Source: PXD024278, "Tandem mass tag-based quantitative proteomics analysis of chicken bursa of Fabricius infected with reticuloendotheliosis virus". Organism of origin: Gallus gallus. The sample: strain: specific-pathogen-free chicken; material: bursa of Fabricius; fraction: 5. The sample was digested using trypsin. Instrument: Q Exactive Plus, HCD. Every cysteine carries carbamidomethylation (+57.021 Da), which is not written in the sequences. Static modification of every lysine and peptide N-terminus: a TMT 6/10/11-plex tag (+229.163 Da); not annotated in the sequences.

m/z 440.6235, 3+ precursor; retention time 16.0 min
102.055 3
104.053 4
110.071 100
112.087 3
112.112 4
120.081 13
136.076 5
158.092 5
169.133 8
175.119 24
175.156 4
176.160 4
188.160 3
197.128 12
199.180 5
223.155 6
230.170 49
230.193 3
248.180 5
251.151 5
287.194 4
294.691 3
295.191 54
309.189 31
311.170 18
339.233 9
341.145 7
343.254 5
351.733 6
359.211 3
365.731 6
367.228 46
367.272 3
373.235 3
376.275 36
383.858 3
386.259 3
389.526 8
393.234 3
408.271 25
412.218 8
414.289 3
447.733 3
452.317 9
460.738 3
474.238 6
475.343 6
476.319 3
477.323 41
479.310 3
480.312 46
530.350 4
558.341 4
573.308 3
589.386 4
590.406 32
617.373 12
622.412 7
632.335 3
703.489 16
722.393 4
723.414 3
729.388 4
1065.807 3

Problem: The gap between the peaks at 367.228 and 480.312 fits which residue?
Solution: Spacing 113.084 -> leucine or isoleucine (L/I), residue mass 113.084.

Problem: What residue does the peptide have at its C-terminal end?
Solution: Residue: lysine (K).

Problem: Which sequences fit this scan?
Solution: HIHLLTK (high)

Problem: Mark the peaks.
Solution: [(110.071, "imm H"), (223.155, "int IH-28"), (230.170, "intact tag"), (251.151, "int IH"), (287.194, "y3-17^2"), (309.189, "b3^2"), (339.233, "a1"), (365.731, "b4^2"), (367.228, "b1"), (376.275, "y1"), (452.317, "a2"), (477.323, "y2"), (480.312, "b2"), (590.406, "y3"), (617.373, "b3"), (703.489, "y4")]

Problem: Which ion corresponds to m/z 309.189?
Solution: You are looking at b3^2 at m/z 309.189, which corresponds to the first 3 residues (HIH), charge 2+.